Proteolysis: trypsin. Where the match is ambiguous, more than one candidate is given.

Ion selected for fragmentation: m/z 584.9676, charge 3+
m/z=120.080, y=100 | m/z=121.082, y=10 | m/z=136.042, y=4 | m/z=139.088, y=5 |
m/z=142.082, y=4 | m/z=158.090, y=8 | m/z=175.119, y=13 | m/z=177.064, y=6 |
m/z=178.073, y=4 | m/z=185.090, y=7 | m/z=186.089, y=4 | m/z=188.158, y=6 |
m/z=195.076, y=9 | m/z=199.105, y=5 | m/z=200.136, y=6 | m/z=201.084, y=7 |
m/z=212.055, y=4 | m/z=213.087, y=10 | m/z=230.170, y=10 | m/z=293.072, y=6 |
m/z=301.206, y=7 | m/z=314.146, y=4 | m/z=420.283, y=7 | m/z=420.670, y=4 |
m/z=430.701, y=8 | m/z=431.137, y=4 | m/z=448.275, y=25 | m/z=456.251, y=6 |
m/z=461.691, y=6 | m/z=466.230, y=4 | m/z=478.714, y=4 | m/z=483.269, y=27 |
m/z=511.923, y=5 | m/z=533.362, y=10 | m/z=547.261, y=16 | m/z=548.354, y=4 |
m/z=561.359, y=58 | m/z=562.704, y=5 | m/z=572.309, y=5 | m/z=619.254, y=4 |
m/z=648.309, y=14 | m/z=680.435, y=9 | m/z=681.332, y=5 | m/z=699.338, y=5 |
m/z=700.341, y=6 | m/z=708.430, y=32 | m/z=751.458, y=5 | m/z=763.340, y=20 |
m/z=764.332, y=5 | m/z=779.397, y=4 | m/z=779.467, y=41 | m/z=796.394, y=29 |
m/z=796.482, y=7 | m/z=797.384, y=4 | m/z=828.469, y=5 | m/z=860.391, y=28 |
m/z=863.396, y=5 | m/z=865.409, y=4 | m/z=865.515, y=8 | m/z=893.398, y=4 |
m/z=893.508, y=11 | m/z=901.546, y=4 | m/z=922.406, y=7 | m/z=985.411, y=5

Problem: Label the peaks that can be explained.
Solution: 175.119 is y1 +R | 547.261 is y4 +PM(+15.99)Q | 648.309 is y5 +T | 763.340 is y6 +D | 860.391 is y7 +P | 430.701 is y7 2+ | 301.206 is b1 +(+229.16)-A | 448.275 is b2 +F | 561.359 is b3 +I | 708.430 is b4 +F | 779.467 is b5 +A | 893.508 is b6 +N | 158.090 is y1-NH3 | 483.269 is y4-CH4SO | 699.338 is y6-CH4SO | 796.394 is y7-CH4SO | 478.714 is y8-H2O 2+ | 420.283 is a2 | 533.362 is a3 | 680.435 is a4 | 865.515 is a6 | 185.090 is internal-PD-CO | 213.087 is internal-PD | 120.080 is immonium F | 230.170 is cleaved tag | 121.082 is immonium F isotope

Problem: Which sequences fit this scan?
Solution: (+229.16)-AFIFANPDTPM(+15.99)QR (prob. 99%)

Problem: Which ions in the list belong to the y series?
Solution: y1, y4, y5, y6 and y7.